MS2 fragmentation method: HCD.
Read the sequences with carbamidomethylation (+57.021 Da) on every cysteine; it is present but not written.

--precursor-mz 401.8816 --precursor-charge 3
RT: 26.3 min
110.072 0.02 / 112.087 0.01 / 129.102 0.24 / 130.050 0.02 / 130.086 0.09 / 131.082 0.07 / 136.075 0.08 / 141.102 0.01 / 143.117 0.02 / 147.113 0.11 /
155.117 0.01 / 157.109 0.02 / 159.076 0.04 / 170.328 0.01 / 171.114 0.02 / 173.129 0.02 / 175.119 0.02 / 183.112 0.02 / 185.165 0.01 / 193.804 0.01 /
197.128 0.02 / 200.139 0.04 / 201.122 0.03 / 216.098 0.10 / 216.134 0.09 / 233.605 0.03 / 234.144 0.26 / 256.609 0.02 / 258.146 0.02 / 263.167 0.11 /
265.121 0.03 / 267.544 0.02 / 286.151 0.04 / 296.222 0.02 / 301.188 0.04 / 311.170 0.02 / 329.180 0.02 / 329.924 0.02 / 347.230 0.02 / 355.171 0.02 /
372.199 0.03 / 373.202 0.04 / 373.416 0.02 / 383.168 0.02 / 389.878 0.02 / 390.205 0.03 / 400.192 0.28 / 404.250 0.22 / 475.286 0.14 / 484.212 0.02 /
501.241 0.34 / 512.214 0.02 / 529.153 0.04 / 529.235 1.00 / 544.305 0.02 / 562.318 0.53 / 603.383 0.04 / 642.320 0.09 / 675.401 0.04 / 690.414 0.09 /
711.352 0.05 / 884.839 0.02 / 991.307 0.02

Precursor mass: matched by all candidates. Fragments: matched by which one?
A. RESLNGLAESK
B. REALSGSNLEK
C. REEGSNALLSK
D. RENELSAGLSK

Choose D, RENELSAGLSK. A count of matched b and y ions gives 3 for A, 2 for B, 4 for C and 12 for D.

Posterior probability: 0.99
Fragment annotation: y1+ at 147.113 | y2+ at 234.144 | y3+ at 347.230 | y4+ at 404.250 | y5+ at 475.286 | y6+ at 562.318 | y7+ at 675.401 | b2+ at 286.151 | b3+ at 400.192 | b4+ at 529.235 | b4++ at 265.121 | b5+ at 642.320 | y1-H2O+ at 129.102 | y1-NH3+ at 130.086 | y2-H2O+ at 216.134 | y6-H2O+ at 544.305 | b3-NH3+ at 383.168 | b4-NH3+ at 512.214 | b4-NH3++ at 256.609 | a3+ at 372.199 | a4+ at 501.241 | internal SA-CO at 131.082 | internal GL-CO at 143.117 | internal SA at 159.076 | internal GL at 171.114 | internal LS-CO at 173.129 | internal LS-H2O at 183.112 | internal LS at 201.122 | internal SAG at 216.098 | internal GLS at 258.146 | internal LSAG at 329.180 | Imm-R-NH3 at 112.087